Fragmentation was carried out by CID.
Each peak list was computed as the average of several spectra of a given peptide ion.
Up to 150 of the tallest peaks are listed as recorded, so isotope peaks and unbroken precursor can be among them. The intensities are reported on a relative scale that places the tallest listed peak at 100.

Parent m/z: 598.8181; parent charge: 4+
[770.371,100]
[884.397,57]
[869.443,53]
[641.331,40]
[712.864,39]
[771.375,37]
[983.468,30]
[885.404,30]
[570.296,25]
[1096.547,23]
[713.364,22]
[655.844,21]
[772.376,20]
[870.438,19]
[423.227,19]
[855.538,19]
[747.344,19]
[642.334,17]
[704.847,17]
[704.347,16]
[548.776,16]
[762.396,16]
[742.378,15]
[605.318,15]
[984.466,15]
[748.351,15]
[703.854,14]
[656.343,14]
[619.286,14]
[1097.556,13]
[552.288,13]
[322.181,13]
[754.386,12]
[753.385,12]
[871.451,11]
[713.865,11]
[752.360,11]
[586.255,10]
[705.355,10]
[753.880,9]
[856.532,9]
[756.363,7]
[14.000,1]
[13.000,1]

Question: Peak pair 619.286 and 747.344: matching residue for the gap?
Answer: The distance between the peaks is 128.058, which fits the residue mass of glutamine (Q), 128.059.

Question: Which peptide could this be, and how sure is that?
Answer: AIHTFAEVVNTILVHQDDELK [0.99]

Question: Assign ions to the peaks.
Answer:
619.286  y(5)
747.344  y(6)
884.397  y(7)
983.468  y(8)
1096.547  y(9)
548.776  y(9) 2+
605.318  y(10) 2+
655.844  y(11) 2+
712.864  y(12) 2+
762.396  y(13) 2+
322.181  b(3)
423.227  b(4)
570.296  b(5)
641.331  b(6)
770.371  b(7)
869.443  b(8)
703.854  y(12)-H2O 2+
704.347  y(12)-NH3 2+
753.385  y(13)-H2O 2+
552.288  b(5)-H2O
752.360  b(7)-H2O
742.378  a(7)
642.334  b(6) isotope
656.343  y(11) 2+ isotope
704.847  y(12)-NH3 2+ isotope
705.355  y(12)-NH3 2+ 2nd isotope
713.364  y(12) 2+ isotope
713.865  y(12) 2+ 2nd isotope
748.351  y(6) isotope
753.880  y(13)-H2O 2+ isotope
754.386  y(13)-H2O 2+ 2nd isotope
771.375  b(7) isotope
772.376  b(7) 2nd isotope
870.438  b(8) isotope
871.451  b(8) 2nd isotope
885.404  y(7) isotope
984.466  y(8) isotope
1097.556  y(9) isotope